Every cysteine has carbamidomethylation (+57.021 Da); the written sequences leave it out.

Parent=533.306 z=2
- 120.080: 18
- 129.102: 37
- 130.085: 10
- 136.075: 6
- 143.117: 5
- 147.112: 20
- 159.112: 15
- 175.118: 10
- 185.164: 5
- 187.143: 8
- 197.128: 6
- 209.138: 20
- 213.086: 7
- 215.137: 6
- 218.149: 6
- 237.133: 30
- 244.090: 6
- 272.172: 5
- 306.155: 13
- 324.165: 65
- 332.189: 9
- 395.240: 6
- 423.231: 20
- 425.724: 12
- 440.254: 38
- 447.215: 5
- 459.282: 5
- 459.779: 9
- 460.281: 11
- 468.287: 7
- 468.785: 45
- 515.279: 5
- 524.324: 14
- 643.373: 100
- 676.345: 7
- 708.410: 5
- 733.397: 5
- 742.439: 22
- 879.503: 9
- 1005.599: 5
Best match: SVHVPLGSAAK
Conf.: secure, 99%
Elemental formula: C47H80N14O14
Calculated mass: 1064.5978 Da
Backbone bonds with an ion: 5 of 10
Source protein: J domain-containing protein (dnj-25, A0A486WXP9)
Organism: Caenorhabditis elegans
Order not shown by the fragments: S1-V2, P5-A9
Matched peaks:
- 120.080: 18 "n/a"
- 129.102: 37 "y1-H2O+"
- 130.085: 10 "y1-NH3+"
- 136.075: 6 "n/a"
- 143.117: 5 "n/a"
- 147.112: 20 "y1+"
- 159.112: 15 "a2+"
- 175.118: 10 "n/a"
- 185.164: 5 "n/a"
- 187.143: 8 "n/a"
- 197.128: 6 "int. VP"
- 209.138: 20 "int. VH-CO"
- 213.086: 7 "n/a"
- 215.137: 6 "n/a"
- 218.149: 6 "y2+"
- 237.133: 30 "int. VH"
- 244.090: 6 "n/a"
- 272.172: 5 "n/a"
- 306.155: 13 "b3-H2O+"
- 324.165: 65 "b3+"
- 332.189: 9 "n/a"
- 395.240: 6 "a4+"
- 423.231: 20 "b4+"
- 425.724: 12 "n/a"
- 440.254: 38 "y9++"
- 447.215: 5 "n/a"
- 459.282: 5 "n/a"
- 459.779: 9 "n/a"
- 460.281: 11 "n/a"
- 468.287: 7 "n/a"
- 468.785: 45 "n/a"
- 515.279: 5 "n/a"
- 524.324: 14 "n/a"
- 643.373: 100 "y7+"
- 676.345: 7 "n/a"
- 708.410: 5 "n/a"
- 733.397: 5 "n/a"
- 742.439: 22 "y8+"
- 879.503: 9 "y9+"
- 1005.599: 5 "n/a"

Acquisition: Sample: Caenorhabditis elegans. Conditions of this sample: material: embryos; treatment: heat stress (26 °C); extract: GFP-Trap immunoprecipitation. Proteins were subjected to digestion with trypsin. The mass spectrometer used was Orbitrap Exploris 480, with HCD as the fragmentation method.